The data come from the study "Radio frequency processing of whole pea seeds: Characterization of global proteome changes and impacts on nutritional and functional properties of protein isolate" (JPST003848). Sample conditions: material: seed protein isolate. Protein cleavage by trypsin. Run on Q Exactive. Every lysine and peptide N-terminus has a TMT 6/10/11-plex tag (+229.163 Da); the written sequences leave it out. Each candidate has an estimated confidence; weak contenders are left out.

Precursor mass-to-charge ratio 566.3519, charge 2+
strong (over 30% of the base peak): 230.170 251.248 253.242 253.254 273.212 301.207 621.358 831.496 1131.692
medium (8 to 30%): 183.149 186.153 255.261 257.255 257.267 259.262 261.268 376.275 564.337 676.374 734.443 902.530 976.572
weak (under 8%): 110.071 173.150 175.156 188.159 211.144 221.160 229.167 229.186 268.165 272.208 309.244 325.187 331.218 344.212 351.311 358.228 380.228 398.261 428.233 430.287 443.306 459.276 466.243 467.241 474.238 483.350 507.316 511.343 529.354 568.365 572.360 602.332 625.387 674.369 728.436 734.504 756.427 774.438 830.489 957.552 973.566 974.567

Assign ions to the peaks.
376.28 → y1
507.32 → y2
564.34 → y3
621.36 → y4
734.44 → y5
831.50 → y6
301.21 → b1
398.26 → b2
511.34 → b3
568.37 → b4
625.39 → b5
756.43 → b6
273.21 → a1
483.35 → a3
728.44 → a6
1131.69 → prec
268.17 → PLG internal
325.19 → PLGG internal
230.17 → whole tag

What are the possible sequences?
APLGGMK
Est. probability: 99%